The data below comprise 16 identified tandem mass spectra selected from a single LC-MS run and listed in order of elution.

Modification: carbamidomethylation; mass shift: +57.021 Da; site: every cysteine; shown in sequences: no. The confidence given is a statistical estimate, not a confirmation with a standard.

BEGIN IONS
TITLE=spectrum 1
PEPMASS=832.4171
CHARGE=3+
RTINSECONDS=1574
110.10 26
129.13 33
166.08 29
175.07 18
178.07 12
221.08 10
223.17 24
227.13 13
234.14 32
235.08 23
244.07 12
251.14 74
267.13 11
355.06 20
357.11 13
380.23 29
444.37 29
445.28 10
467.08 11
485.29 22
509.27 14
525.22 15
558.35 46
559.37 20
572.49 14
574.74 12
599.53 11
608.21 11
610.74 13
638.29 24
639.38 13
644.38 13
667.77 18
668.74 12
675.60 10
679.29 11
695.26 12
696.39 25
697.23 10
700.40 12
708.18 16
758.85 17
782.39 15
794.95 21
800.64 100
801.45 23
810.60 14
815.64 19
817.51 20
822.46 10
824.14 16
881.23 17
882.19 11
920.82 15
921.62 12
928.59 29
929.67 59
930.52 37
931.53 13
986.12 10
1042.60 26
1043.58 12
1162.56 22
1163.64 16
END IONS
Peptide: LHEEEPPQNMKPHPGSDKPLSK 90%
Cleavages seen: 10 of 21 | From protein: Eukaryotic translation initiation factor 2A (Eif2a, Q8BJW6) | Taxon: Mus musculus
Assigned peaks:
234.14 → y2
444.37 → y4
572.49 → y5
928.59 → y9
1162.56 → y11
881.23 → y16^2+
929.67 → y17^2+
251.14 → b2
380.23 → b3
509.27 → b4
638.29 → b5
129.13 → y1-H2O
223.17 → a2
110.10 → H immonium
445.28 → y4 iso1
639.38 → b5 iso1
1163.64 → y11 iso1

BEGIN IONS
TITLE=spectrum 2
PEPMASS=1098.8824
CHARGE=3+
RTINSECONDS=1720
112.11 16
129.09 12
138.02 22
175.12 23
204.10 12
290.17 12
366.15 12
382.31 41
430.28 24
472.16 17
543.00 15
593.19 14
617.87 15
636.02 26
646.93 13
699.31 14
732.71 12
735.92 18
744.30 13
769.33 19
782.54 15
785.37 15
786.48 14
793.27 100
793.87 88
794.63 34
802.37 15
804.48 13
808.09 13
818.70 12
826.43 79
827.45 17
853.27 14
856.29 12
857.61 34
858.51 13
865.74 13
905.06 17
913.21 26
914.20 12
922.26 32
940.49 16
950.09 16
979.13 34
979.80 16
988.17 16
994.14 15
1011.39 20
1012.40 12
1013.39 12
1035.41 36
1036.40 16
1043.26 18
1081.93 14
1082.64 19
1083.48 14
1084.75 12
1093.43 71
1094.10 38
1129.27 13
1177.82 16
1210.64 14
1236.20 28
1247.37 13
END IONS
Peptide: GPARPRPAPAIGEAEDKENQQAANGPNQPSAR 99%
Cleavages seen: 16 of 31
Assigned peaks:
175.12 → y1
430.28 → y4
769.33 → y7
826.43 → y8
940.49 → y9
1011.39 → y10
1082.64 → y11
1210.64 → y12
382.31 → b4
1084.75 → b11
543.00 → b11^2+
636.02 → b13^2+
735.92 → b15^2+
793.87 → b16^2+
857.61 → b17^2+
922.26 → b18^2+
979.13 → b19^2+
1043.26 → b20^2+
827.45 → y8 iso1
1012.40 → y10 iso1
1083.48 → y11 iso1

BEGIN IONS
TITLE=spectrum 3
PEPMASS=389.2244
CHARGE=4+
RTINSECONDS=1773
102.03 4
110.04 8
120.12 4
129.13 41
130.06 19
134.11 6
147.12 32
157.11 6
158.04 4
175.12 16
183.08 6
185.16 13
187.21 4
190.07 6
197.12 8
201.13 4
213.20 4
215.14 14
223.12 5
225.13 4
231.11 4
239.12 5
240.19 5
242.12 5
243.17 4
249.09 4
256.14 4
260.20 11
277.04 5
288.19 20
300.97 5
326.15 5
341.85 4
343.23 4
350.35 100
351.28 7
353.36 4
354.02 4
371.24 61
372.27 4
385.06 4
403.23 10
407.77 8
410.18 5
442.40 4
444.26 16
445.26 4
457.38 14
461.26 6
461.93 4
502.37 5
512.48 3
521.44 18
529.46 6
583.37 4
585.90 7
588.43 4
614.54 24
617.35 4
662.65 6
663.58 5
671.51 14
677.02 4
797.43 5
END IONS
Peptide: VLNGEKVDVRPATR 99%
Cleavages seen: 10 of 13 | From protein: Cleavage and polyadenylation specificity factor subunit 7 (Cpsf7, Q8BTV2) | Taxon: Mus musculus
Assigned peaks:
175.12 → y1
444.26 → y4
350.35 → y6^2+
407.77 → y7^2+
457.38 → y8^2+
521.44 → y9^2+
585.90 → y10^2+
614.54 → y11^2+
671.51 → y12^2+
213.20 → b2
403.23 → b11^3+
185.16 → a2
445.26 → y4 iso1

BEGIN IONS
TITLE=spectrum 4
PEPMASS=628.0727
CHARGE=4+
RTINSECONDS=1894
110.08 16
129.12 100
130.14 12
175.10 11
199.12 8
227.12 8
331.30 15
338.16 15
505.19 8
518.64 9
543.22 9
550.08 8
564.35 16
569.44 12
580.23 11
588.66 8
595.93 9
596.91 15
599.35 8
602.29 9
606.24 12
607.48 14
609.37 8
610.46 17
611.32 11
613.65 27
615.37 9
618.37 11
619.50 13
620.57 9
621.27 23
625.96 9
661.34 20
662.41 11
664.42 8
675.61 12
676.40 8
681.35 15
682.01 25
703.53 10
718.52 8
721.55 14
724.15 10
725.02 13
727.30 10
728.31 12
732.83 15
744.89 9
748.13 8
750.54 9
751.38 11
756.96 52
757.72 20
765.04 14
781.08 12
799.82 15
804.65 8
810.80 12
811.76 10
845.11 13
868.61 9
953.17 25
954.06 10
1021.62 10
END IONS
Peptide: IKPEHSEKLGERDDTIPPEYR 99%
Cleavages seen: 10 of 20 | From protein: Calpastatin (Cast, P51125) | Taxon: Mus musculus
Assigned peaks:
175.10 → y1
338.16 → y2
564.35 → y4
661.34 → y5
331.30 → y5^2+
781.08 → y13^2+
845.11 → y14^2+
953.17 → y16^2+
1021.62 → y17^2+
756.96 → y19^3+
868.61 → b15^2+
664.42 → a6
110.08 → H immonium
662.41 → y5 iso1

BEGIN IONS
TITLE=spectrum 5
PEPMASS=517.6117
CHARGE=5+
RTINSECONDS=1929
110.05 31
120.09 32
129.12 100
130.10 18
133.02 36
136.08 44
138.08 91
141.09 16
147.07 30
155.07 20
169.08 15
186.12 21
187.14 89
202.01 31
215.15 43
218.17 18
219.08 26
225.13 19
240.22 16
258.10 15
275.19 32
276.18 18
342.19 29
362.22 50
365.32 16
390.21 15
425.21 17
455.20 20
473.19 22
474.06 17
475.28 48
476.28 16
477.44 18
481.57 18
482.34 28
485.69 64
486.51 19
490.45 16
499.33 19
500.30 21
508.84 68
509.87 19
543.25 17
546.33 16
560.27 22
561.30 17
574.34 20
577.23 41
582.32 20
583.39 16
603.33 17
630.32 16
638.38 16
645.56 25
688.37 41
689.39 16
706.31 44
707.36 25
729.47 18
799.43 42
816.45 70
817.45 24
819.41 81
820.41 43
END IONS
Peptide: DCDHADEQKCYSCGEFGHIQK 90%
Cleavages seen: 5 of 20 | From protein: CCHC-type zinc finger nucleic acid binding protein (Cnbp, P53996) | Taxon: Mus musculus
Assigned peaks:
147.07 → y1
275.19 → y2
582.32 → y5
729.47 → y6
365.32 → y6^2+
630.32 → b10^2+
129.12 → y1-H2O
258.10 → b2-H2O or y2-NH3
110.05 → H immonium
120.09 → F immonium
136.08 → Y immonium

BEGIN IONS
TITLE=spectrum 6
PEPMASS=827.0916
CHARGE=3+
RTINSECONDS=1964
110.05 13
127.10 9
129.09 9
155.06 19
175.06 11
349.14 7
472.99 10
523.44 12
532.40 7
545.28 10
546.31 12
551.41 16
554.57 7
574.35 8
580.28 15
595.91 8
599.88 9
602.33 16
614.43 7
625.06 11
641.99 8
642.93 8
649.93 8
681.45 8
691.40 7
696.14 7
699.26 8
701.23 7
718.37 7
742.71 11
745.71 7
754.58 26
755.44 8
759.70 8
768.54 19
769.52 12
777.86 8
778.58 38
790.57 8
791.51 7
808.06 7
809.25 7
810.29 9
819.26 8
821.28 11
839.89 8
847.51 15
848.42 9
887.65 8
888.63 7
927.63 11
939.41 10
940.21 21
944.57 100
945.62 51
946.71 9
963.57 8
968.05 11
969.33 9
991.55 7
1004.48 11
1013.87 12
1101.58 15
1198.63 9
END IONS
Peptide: GPVGPHGPPGKDGTSGHPGPIGPPGPR 90%
Cleavages seen: 9 of 26 | From protein: Collagen alpha-1(III) chain (Col3a1, P08121) | Taxon: Mus musculus
Assigned peaks:
175.06 → y1
523.44 → y5
580.28 → y6
790.57 → y8
847.51 → y9
944.57 → y10
472.99 → y10^2+
939.41 → y20^2+
968.05 → y21^2+
155.06 → b2
545.28 → b6
602.33 → b7
768.54 → b17^2+
681.45 → b8-H2O
963.57 → b11-H2O
127.10 → a2
574.35 → a7
821.28 → precursor-H2O^3+
110.05 → H immonium
848.42 → y9 iso1
945.62 → y10 iso1

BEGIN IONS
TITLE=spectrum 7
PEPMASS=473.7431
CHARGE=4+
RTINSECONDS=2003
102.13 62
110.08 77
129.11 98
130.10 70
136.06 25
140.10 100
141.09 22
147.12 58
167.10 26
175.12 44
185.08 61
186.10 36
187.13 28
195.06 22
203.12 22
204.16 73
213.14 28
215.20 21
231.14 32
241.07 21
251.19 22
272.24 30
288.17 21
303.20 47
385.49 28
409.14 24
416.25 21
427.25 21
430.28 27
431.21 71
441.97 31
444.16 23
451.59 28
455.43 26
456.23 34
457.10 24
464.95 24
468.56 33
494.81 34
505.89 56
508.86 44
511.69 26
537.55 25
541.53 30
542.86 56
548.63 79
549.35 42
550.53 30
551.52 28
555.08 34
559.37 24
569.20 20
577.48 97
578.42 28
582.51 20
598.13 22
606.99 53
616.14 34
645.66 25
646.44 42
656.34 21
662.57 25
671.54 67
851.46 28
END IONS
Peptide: ETEELHHDRVTLEVGK 99%
Cleavages seen: 9 of 15 | From protein: Endothelial differentiation-related factor 1 (Edf1, Q9JMG1) | Taxon: Mus musculus
Assigned peaks:
147.12 → y1
204.16 → y2
303.20 → y3
646.44 → y6
451.59 → y8^2+
508.86 → y9^2+
577.48 → y10^2+
385.49 → y10^3+
431.21 → y11^3+
231.14 → b2
129.11 → y1-H2O
213.14 → b2-H2O
102.13 → a1
203.12 → a2
110.08 → H immonium

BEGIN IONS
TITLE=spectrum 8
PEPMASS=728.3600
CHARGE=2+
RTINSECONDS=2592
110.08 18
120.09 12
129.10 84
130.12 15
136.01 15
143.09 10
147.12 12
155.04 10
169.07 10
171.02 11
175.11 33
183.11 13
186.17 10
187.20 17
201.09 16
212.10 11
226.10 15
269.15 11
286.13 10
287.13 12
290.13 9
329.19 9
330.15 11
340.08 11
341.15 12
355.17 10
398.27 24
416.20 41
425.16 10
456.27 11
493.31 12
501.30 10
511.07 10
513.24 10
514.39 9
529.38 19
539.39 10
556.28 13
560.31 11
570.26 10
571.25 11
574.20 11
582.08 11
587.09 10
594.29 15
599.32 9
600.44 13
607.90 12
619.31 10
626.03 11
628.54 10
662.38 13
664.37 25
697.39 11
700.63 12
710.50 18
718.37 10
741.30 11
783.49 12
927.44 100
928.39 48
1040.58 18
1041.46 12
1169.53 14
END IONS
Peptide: TGKEIPYTFEDR 99%
Cleavages seen: 5 of 11 | From protein: Serine hydroxymethyltransferase, mitochondrial (Shmt2, Q9CZN7) | Taxon: Mus musculus
Assigned peaks:
175.11 → y1
290.13 → y2
927.44 → y7
1040.58 → y8
1169.53 → y9
287.13 → b3
416.20 → b4
529.38 → b5
269.15 → b3-H2O
398.27 → b4-H2O
501.30 → a5
120.09 → F immonium
136.01 → Y immonium
928.39 → y7 iso1
1041.46 → y8 iso1

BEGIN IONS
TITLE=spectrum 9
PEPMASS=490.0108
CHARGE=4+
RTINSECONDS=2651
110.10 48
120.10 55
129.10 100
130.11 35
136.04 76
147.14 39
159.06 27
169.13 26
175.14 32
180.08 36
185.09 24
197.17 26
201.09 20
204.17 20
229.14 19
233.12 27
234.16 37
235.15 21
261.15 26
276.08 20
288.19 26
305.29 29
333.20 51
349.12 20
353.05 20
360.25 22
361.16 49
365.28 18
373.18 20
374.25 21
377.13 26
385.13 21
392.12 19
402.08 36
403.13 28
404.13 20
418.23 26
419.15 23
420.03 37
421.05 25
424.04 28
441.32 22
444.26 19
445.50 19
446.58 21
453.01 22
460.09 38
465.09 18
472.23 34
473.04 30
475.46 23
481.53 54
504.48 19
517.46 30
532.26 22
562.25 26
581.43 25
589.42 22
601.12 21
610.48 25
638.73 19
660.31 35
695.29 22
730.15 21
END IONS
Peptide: IM[+15.9949]ILNHPDKGGSPYLASK 99%
Cleavages seen: 9 of 17 | From protein: DnaJ homolog subfamily C member 15 (Dnajc15, Q78YY6) | Taxon: Mus musculus
Assigned peaks:
147.14 → y1
234.16 → y2
305.29 → y3
418.23 → y4
581.43 → y5
504.48 → y10^2+
610.48 → y12^2+
261.15 → b2
374.25 → b3
129.10 → y1-H2O
288.19 → y3-NH3
233.12 → a2
110.10 → H immonium
136.04 → Y immonium

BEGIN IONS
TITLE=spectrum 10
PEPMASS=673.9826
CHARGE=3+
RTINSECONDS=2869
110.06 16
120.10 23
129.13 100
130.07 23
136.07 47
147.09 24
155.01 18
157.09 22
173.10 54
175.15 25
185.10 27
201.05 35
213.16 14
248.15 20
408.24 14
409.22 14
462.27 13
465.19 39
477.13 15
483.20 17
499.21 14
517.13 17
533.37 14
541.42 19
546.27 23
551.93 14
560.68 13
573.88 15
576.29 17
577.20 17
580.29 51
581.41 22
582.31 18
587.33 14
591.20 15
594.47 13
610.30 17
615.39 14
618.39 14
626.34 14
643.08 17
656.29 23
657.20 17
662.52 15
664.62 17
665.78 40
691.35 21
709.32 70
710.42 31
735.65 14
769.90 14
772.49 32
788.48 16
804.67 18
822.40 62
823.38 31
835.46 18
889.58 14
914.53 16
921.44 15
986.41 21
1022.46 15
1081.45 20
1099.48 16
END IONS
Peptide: AEGNSKFTYTVLEDGCTK 99%
Cleavages seen: 12 of 17 | From protein: Collagen alpha-1(III) chain (Col3a1, P08121) | Taxon: Mus musculus
Assigned peaks:
147.09 → y1
248.15 → y2
408.24 → y3
465.19 → y4
580.29 → y5
709.32 → y6
822.40 → y7
921.44 → y8
1022.46 → y9
201.05 → b2
587.33 → b6
835.46 → b8
1099.48 → b10
656.29 → b12^2+
129.13 → y1-H2O
772.49 → y13-H2O^2+
1081.45 → b10-H2O
541.42 → b10-H2O^2+
173.10 → a2
120.10 → F immonium
136.07 → Y immonium
581.41 → y5 iso1
710.42 → y6 iso1
823.38 → y7 iso1

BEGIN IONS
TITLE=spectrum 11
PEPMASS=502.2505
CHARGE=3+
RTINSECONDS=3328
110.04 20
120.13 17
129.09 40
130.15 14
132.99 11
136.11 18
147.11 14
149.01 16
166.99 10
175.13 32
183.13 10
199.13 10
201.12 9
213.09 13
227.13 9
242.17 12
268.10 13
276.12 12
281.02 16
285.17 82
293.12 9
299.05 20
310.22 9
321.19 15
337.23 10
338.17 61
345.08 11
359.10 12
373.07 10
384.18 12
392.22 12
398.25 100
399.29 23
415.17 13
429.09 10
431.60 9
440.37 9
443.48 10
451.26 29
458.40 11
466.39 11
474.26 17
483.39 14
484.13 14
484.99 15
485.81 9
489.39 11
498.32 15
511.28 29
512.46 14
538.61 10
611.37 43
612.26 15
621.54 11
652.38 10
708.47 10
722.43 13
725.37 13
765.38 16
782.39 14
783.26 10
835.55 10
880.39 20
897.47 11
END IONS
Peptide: FHIIPDGNCLYR 99%
Cleavages seen: 10 of 11 | From protein: OTU domain-containing protein 1 (Otud1, Q9CUB6) | Taxon: Mus musculus
Assigned peaks:
175.13 → y1
338.17 → y2
451.26 → y3
611.37 → y4
725.37 → y5
782.39 → y6
897.47 → y7
285.17 → b2
398.25 → b3
511.28 → b4
321.19 → y2-NH3
110.04 → H immonium
120.13 → F immonium
136.11 → Y immonium
399.29 → b3 iso1
612.26 → y4 iso1

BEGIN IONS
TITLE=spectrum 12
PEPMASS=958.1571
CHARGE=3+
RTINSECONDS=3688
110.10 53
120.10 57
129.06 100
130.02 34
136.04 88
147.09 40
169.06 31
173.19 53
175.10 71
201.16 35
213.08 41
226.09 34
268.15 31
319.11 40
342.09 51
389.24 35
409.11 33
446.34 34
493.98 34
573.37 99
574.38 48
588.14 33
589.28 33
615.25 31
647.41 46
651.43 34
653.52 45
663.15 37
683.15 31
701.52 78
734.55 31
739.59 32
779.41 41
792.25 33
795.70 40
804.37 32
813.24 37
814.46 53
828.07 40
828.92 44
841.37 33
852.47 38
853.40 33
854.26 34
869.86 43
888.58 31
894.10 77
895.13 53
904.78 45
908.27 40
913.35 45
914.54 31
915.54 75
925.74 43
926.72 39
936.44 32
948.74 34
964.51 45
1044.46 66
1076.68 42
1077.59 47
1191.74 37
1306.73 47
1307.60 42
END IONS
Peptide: EPSLKNSNPDEIEIDFETLKPSTLR 90%
Cleavages seen: 10 of 24 | From protein: Bromodomain-containing protein 4 (Brd4, Q9ESU6) | Taxon: Mus musculus
Assigned peaks:
175.10 → y1
389.24 → y3
573.37 → y5
701.52 → y6
814.46 → y7
915.54 → y8
1044.46 → y9
1191.74 → y10
1306.73 → y11
663.15 → b12^2+
841.37 → b15^2+
120.10 → F immonium
574.38 → y5 iso1
1307.60 → y11 iso1

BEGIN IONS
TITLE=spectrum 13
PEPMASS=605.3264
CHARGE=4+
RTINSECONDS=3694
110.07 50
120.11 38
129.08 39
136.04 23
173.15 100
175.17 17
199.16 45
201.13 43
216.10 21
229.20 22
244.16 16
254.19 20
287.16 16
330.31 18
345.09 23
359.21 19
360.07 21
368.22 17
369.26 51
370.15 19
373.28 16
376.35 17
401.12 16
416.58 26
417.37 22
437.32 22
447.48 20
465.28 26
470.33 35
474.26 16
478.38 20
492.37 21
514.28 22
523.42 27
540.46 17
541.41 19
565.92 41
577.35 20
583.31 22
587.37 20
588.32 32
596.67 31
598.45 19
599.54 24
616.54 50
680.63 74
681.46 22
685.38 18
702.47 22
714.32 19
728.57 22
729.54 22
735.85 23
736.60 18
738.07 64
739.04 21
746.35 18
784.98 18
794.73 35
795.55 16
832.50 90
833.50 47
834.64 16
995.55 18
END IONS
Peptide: SIATVEMVIDGATGQLPHKTPPR 99%
Cleavages seen: 13 of 22 | From protein: Titin (Ttn, A2ASS6) | Taxon: Mus musculus
Assigned peaks:
175.17 → y1
369.26 → y3
470.33 → y4
598.45 → y5
368.22 → y6^2+
832.50 → y7
565.92 → y10^2+
616.54 → y11^2+
680.63 → y13^2+
738.07 → y14^2+
794.73 → y15^2+
201.13 → b2
373.28 → b4
583.31 → b6-H2O
728.57 → b15-H2O^2+
784.98 → b16-H2O^2+
173.15 → a2
244.16 → a3
254.19 → b3-H2O or y2-H2O
110.07 → H immonium
833.50 → y7 iso1

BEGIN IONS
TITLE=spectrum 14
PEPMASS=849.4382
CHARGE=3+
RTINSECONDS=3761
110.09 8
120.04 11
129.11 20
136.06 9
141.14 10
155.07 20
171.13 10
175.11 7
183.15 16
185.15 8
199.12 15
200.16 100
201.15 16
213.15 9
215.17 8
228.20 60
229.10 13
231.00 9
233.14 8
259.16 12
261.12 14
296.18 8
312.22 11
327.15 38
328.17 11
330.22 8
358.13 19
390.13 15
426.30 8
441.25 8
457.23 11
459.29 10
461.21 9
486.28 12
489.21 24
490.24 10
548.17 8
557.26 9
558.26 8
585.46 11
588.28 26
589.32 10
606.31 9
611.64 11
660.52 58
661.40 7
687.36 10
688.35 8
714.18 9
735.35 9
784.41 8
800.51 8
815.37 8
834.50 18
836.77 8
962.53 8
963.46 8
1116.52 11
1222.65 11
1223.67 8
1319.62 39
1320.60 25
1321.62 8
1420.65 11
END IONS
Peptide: NIVVMEEVVITPPYQVENCKGK 99%
Cleavages seen: 12 of 21 | From protein: Protein LSM12 (Lsm12, Q9D0R8) | Taxon: Mus musculus
Assigned peaks:
606.31 → y5
735.35 → y6
834.50 → y7
962.53 → y8
1222.65 → y10
1319.62 → y11
660.52 → y11^2+
1420.65 → y12
228.20 → b2
327.15 → b3
426.30 → b4
557.26 → b5
815.37 → b7
129.11 → y1-H2O
588.28 → y5-H2O
200.16 → a2
136.06 → Y immonium
589.32 → y5-H2O iso1
1223.67 → y10 iso1
1320.60 → y11 iso1

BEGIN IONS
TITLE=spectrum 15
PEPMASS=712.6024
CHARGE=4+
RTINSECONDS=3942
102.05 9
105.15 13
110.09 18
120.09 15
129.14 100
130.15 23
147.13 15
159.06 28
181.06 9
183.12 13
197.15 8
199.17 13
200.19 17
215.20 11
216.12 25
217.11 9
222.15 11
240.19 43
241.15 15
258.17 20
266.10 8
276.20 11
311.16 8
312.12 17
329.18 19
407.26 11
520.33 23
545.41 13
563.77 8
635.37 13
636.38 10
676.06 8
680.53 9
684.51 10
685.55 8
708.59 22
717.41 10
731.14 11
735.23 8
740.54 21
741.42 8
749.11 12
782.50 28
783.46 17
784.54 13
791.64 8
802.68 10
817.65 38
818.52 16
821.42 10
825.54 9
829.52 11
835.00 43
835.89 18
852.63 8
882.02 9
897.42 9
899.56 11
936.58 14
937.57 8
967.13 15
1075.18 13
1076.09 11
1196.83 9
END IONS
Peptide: EKAQELSEWIHQLESEKFDLMEK 99%
Cleavages seen: 13 of 22 | From protein: Troponin T, slow skeletal muscle (Tnnt1, O88346) | Taxon: Mus musculus
Assigned peaks:
147.13 → y1
276.20 → y2
407.26 → y3
520.33 → y4
635.37 → y5
782.50 → y6
563.77 → y9^2+
749.11 → y12^2+
817.65 → y13^2+
967.13 → y15^2+
1075.18 → y17^2+
258.17 → b2
329.18 → b3
129.14 → y1-H2O
676.06 → y11-H2O^2+
240.19 → b2-H2O
311.16 → b3-H2O
897.42 → b8-H2O
102.05 → a1
110.09 → H immonium
120.09 → F immonium
159.06 → W immonium
783.46 → y6 iso1

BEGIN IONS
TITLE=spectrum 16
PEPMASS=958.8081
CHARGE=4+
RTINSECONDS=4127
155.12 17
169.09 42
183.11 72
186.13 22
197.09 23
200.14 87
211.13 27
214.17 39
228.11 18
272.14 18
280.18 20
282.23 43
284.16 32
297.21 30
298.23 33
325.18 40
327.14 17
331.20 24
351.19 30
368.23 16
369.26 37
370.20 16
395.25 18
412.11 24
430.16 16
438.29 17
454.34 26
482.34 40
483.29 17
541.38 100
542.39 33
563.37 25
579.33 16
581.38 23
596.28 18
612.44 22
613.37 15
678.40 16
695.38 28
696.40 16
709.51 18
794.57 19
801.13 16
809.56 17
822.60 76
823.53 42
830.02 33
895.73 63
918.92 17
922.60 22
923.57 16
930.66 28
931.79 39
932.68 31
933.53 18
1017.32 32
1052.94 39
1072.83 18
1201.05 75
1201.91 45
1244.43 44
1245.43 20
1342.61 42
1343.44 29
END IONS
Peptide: NLPISALVNVGAPVSPAQAGLPTRKDTTLQPLAPIALK 90%
Cleavages seen: 15 of 37 | From protein: Nascent polypeptide-associated complex subunit alpha, muscle-specific form (Naca, P70670) | Taxon: Mus musculus
Assigned peaks:
331.20 → y3
541.38 → y5
612.44 → y6
822.60 → y8
412.11 → y8^2+
1017.32 → y19^2+
1052.94 → y20^2+
1201.05 → y23^2+
1244.43 → y24^2+
830.02 → y24^3+
1342.61 → y26^2+
228.11 → b2
325.18 → b3
438.29 → b4
596.28 → b6
709.51 → b7
922.60 → b9
211.13 → b2-NH3
579.33 → b6-NH3
200.14 → a2
297.21 → a3
801.13 → y23^3+ or b17^2+
542.39 → y5 iso1
823.53 → y8 iso1
923.57 → b9 iso1

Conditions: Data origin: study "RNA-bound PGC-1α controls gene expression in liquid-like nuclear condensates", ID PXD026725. The sample was taken from Mus musculus. The study asks how the C-terminal domain of the transcriptional coactivator PGC-1α binds RNA and assembles protein complexes in muscle cells. Recombinant His-tagged PGC-1α CTD was used to pull down interacting proteins from C2C12 myotube nuclear extracts, with or without RNase treatment, against no-bait controls; TMT proteomics was also performed. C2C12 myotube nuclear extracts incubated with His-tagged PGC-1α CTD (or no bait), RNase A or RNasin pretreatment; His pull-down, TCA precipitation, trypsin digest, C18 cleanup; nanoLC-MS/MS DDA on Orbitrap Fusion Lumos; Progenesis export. Proteins were cut into peptides with trypsin. Expect fragment mass errors of up to 0.5 m/z.